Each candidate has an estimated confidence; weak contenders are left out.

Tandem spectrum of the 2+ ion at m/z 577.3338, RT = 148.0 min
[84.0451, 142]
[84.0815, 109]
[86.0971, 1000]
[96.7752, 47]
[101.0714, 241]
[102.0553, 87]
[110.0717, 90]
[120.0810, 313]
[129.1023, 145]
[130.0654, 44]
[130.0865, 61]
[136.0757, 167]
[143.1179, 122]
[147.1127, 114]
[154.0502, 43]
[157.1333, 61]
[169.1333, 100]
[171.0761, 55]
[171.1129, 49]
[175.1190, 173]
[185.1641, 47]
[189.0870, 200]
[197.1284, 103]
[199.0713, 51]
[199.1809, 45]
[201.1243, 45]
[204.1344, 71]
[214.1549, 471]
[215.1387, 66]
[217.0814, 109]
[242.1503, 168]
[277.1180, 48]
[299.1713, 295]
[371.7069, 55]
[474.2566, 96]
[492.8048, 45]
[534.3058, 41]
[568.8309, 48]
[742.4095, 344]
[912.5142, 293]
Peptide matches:
  [Carbamidomethyl]-ALGLPEEIVR (long shot, 35%)
Observed mass: 1152.653 Da
Peak identities:
Imm-E-H2O	84.05
Imm-L/I	86.10
a1	101.07
Imm-E	102.06
LG-CO internal	143.12
LG internal	171.11
y1	175.12
a2	214.15
b2	242.15
b3	299.17
y6^2+	371.71
y6	742.41
y8	912.51

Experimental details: Proteins were digested with trypsin. The spectra come from Q Exactive, and fragmentation was by HCD.